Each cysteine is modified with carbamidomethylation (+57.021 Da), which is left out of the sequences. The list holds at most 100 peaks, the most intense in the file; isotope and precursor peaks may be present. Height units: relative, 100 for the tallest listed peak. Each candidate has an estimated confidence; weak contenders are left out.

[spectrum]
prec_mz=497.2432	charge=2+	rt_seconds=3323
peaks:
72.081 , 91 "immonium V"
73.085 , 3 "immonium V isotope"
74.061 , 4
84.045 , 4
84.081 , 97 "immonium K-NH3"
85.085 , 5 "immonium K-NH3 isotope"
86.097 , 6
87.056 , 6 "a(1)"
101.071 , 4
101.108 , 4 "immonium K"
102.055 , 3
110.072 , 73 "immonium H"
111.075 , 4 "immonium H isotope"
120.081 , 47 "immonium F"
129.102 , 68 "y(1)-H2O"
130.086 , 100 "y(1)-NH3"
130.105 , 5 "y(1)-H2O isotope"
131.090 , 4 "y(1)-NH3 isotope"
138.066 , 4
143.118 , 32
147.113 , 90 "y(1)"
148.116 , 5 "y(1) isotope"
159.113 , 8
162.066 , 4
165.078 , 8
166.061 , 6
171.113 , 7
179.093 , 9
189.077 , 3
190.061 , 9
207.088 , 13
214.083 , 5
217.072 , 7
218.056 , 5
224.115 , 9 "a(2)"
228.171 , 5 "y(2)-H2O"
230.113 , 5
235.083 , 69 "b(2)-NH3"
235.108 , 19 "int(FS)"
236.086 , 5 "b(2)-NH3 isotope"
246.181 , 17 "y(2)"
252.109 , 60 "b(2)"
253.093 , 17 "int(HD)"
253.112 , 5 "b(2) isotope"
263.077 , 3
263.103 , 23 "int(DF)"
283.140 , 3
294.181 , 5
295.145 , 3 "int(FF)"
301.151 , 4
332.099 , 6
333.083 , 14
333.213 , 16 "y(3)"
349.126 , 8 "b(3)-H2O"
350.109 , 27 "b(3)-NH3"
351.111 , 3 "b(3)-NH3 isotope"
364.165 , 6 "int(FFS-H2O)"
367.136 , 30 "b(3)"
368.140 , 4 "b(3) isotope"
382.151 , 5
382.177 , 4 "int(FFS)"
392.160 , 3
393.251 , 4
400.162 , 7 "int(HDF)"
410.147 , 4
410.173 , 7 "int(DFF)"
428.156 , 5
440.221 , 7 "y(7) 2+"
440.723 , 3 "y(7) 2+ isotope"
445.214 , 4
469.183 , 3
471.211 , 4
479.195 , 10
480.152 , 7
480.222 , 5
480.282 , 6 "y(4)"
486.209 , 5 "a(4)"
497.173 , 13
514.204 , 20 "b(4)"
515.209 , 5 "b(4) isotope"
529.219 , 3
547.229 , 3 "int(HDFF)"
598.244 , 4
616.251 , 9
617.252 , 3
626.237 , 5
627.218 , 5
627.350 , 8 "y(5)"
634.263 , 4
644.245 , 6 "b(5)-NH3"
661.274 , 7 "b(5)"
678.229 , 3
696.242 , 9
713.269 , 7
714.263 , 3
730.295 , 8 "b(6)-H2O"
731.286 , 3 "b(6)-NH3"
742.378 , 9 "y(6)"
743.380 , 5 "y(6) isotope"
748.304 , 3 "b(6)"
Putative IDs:
- NHDFFSVK (confident)
Elemental formula: C46H64N12O13
Calculated monoisotopic mass: 992.4716 Da
Share of listed intensity explained: 78%
Backbone bonds with an ion: 7 of 7
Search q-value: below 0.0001
Observed mass: 992.472 Da

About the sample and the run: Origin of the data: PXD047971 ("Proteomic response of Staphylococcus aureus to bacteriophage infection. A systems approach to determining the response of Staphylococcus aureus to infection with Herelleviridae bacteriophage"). The sample was prepared from Staphylococcus aureus. The sample was digested using trypsin. Analysis was carried out on Q Exactive HF.